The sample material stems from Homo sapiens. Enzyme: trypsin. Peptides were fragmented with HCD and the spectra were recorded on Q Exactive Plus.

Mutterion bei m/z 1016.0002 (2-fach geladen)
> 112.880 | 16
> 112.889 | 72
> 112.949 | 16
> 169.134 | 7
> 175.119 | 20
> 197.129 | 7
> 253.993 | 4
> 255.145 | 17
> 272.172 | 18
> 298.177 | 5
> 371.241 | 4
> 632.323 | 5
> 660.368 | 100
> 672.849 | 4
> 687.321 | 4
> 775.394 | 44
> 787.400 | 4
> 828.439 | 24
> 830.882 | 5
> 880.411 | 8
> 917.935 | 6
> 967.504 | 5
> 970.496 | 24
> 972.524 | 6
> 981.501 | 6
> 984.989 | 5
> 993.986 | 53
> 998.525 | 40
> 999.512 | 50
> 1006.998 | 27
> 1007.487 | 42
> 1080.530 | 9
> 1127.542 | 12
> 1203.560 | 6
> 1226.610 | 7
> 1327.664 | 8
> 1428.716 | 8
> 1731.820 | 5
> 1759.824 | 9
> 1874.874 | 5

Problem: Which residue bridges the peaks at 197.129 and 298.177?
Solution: The gap comes to 101.048. The residue that fits is threonine (T), residue mass 101.048.

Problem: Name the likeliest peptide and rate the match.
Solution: {"PVTC(+57.02)QTTVC(+57.02)RPVTC(+57.02)VPR": 0.99}

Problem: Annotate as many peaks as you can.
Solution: {"175.119": "y1+", "272.172": "y2+", "371.241": "y3+", "632.323": "y5+", "828.439": "y7+", "672.849": "y11++", "787.400": "y13++", "917.935": "y15++", "197.129": "b2+", "298.177": "b3+", "687.321": "b6+", "1203.560": "b10+", "830.882": "b14++", "1759.824": "b15+", "880.411": "b15++", "255.145": "y2-NH3+", "1127.542": "y9-NH3+", "1226.610": "y10-NH3+", "1327.664": "y11-NH3+", "1428.716": "y12-NH3+", "169.134": "a2+", "1006.998": "precursor-H2O++", "1007.487": "precursor-NH3++"}

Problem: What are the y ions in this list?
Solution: y1, y2, y3, y5, y7, y11, y13 and y15.

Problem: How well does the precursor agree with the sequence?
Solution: The calculated m/z comes out at 1016.0003, for an error of -0.1 ppm.